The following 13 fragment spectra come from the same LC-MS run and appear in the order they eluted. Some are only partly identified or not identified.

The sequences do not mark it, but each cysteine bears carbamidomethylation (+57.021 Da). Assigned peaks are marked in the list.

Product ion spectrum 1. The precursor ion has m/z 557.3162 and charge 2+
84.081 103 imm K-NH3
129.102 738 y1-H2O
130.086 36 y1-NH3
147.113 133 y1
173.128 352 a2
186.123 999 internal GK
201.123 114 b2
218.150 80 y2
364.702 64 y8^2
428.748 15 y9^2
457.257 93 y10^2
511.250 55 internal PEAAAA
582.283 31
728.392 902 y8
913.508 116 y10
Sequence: SLGKPEAAAAAK
P(correct): 90%
Formula: C48H84N14O16 | Source protein: Uncharacterized protein (PP_0673, Q88Q25) | Organism: Pseudomonas putida

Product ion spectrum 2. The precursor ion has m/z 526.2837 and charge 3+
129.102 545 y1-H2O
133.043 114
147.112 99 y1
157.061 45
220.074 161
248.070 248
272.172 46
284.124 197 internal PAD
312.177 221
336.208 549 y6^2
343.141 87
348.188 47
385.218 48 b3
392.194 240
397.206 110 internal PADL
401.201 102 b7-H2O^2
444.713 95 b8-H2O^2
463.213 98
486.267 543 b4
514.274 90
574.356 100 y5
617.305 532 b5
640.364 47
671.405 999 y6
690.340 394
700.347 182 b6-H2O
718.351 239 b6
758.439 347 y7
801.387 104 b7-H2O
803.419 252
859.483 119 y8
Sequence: RIDTMTTSPADLKK
P(correct): 99%
Formula: C66H117N19O23S | Source protein: Uncharacterized protein (PP_1958, Q88LH4) | Organism: Pseudomonas putida
Likely co-fragmented peptide: CSINLDGSGK, 2+, precursor 525.75. Ions: b2 248.070, y4 348.188, y5 463.213, y7 690.340, y8 803.419

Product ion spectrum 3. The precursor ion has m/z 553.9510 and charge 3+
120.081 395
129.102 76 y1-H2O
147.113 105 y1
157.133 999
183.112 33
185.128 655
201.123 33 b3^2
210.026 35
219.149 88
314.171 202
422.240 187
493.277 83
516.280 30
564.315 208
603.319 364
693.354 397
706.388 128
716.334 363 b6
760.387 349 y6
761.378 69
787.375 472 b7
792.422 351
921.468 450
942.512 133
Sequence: LRMAEDALNEQLEK
P(correct): 90%
Formula: C69H118N20O25S | Source protein: DNA-directed RNA polymerase subunit beta (rpoB, Q88QP2) | Organism: Pseudomonas putida

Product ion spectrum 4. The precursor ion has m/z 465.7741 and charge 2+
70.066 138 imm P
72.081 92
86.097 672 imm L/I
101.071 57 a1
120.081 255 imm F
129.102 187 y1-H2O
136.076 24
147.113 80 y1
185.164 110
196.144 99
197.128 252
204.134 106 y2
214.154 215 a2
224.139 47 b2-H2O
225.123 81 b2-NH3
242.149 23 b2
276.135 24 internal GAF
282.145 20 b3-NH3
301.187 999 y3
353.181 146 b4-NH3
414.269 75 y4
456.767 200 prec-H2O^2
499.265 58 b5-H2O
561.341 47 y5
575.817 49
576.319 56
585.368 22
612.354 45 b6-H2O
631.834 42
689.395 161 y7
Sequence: QLGAFLPGK
P(correct): 99%
Formula: C44H71N11O11 | Source protein: Gluconate 2-dehydrogenase flavoprotein subunit (PP_3383, Q88HH5) | Organism: Pseudomonas putida

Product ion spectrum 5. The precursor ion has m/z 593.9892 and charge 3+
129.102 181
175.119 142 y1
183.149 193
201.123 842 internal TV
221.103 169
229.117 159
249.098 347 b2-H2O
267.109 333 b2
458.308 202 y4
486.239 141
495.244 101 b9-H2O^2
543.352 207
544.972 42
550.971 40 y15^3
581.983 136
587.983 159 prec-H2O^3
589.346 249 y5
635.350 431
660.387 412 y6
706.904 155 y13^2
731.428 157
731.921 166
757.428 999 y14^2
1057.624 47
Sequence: EHTVRPGETLAMLAVR
P(correct): 65%
Close rivals: EHTVRPGETLAMIAVR 25%

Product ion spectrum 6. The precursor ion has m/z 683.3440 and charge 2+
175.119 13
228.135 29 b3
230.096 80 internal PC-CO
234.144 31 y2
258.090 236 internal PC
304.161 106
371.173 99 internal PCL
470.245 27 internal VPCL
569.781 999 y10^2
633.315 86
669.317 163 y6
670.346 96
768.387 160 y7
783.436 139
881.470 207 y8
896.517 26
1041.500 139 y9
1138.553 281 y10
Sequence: AGVPCLVSNSFSK
P(correct): 99%
Formula: C59H96N16O19S | Source protein: Aminotransferase (amaC, Q88GX7) | Organism: Pseudomonas putida

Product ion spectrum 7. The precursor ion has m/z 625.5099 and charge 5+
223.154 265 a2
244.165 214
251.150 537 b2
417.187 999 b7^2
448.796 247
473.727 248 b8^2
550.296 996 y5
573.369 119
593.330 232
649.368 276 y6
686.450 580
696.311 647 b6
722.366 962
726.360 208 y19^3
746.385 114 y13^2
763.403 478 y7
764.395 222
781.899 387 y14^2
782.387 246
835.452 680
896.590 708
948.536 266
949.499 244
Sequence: HLDGICHIYVSQHADLDKAWNVAFNAK picked at isotope +1
P(correct): 45%
Close rivals: HLDGICHIYVSQHADLDKAWDVAFNAK 45%

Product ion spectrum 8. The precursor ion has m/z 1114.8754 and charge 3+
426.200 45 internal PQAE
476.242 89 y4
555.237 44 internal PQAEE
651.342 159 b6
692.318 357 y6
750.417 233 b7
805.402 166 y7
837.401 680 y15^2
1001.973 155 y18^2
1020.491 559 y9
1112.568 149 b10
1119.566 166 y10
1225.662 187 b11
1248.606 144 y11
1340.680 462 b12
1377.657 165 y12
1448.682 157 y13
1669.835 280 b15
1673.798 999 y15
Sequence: ELHSAIVSFQIDPTMPQAEEVSQITDATER
P(correct): 90%
Formula: C143H228N38O52S | Source protein: Protein phosphatase CheZ (cheZ, Q88EW3) | Organism: Pseudomonas putida

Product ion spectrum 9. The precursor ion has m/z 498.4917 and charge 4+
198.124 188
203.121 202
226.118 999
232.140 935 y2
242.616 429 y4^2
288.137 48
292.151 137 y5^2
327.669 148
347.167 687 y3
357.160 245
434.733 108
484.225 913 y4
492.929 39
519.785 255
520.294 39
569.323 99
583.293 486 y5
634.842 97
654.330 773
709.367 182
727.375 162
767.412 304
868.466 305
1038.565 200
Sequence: QQFPDSETRRYVHDGR
P(correct): 90%
Formula: C84H127N29O28 | Source protein: Carbon-nitrogen hydrolase family protein (IR015_18595, A0AAW4BYR6) | Organism: Pseudomonas putida

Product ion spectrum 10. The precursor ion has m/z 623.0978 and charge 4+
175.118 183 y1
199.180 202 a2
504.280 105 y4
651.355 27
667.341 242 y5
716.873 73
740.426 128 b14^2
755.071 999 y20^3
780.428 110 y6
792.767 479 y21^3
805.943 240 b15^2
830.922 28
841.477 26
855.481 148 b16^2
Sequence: ILAARPAGSRFEPLMVLYLTDR
P(correct): 90%
Formula: C113H185N31O30S | Source protein: Dihydroorotase (pyrC, Q88NW7) | Organism: Pseudomonas putida

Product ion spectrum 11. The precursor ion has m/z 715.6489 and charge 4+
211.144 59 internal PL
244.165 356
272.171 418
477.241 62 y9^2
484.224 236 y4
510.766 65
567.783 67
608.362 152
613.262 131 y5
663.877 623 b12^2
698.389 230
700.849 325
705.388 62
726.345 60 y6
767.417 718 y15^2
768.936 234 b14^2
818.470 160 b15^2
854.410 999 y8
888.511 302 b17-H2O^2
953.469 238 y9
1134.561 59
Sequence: LGLEHVLLVSHQPLVGTLVGALEHGDR
P(correct): 90%
Formula: C128H211N37O37 | Source protein: Phosphohistidine phosphatase SixA (sixA, Q88FD1) | Organism: Pseudomonas putida

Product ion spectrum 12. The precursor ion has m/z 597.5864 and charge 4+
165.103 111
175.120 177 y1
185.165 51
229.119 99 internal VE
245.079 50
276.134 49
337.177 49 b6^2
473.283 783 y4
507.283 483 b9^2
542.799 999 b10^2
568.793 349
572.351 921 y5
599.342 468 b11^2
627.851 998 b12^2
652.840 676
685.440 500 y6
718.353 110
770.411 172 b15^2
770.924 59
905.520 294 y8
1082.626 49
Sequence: HLVDAHVLQALGVEGYLVNIAR
P(correct): 99%
Formula: C108H175N31O30 | Source protein: D-isomer specific 2-hydroxyacid dehydrogenase family protein (PP_4316, Q88EY4) | Organism: Pseudomonas putida

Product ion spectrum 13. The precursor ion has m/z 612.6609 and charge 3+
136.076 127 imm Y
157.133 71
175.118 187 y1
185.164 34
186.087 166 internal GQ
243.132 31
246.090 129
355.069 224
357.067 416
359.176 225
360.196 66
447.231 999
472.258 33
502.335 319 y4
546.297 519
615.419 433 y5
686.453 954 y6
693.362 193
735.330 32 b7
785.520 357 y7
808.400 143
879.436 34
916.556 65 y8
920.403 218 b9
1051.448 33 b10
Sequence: YGSEQAVGQMVALTLLR
P(correct): 90%
Formula: C80H134N22O25S | Source protein: Intermembrane phospholipid transport system permease protein MlaE (mlaE, Q88P93) | Organism: Pseudomonas putida
Likely co-fragmented peptide: MNLLLLEEADFVSANR, 3+, precursor 612.32. Ions: b2 246.090, b3 359.176, y3 360.196, y4 447.231, b4 472.258, y5 546.297, y6 693.362

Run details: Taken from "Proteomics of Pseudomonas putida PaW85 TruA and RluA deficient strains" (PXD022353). Source organism: Pseudomonas putida KT2440. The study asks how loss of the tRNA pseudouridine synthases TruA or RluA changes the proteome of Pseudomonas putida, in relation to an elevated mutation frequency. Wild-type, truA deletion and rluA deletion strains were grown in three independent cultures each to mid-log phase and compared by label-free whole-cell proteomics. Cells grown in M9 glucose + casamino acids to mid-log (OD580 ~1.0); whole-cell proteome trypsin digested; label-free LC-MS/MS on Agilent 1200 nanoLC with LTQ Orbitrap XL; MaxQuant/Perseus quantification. Sample details: strain: PaW85 (KT2440 isogenic); material: whole cells; genotype: truA deletion; medium: M9 glucose + casamino acids; time: mid-log phase. Enzymatic digestion was performed using trypsin. Source instrument: LTQ Orbitrap XL.